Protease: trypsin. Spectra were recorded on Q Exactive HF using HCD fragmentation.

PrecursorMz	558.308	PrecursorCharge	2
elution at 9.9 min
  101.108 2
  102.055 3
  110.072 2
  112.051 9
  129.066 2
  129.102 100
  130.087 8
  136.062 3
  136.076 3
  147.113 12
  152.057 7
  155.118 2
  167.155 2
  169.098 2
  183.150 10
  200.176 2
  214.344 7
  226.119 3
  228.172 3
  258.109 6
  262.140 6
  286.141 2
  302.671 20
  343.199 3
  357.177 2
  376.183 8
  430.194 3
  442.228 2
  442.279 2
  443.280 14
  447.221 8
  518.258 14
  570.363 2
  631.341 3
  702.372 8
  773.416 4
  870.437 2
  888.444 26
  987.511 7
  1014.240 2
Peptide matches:
1. KVEAAVAANDK - near certain, 99%
Share of listed intensity explained: 62%
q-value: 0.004
Interpreted peaks: 129.102 [y1-H2O]; 888.444 [y9]; 518.258 [y5]; 147.113 [y1]; 447.221 [y4]; 376.183 [y3]; 130.087 [y1-NH3]; 987.511 [y10]; 262.140 [y2]; 228.172 [b2]; 102.055 [imm(E)]; 430.194 [y4-NH3]; 200.176 [a2]; 101.108 [a1]; 870.437 [y9-H2O]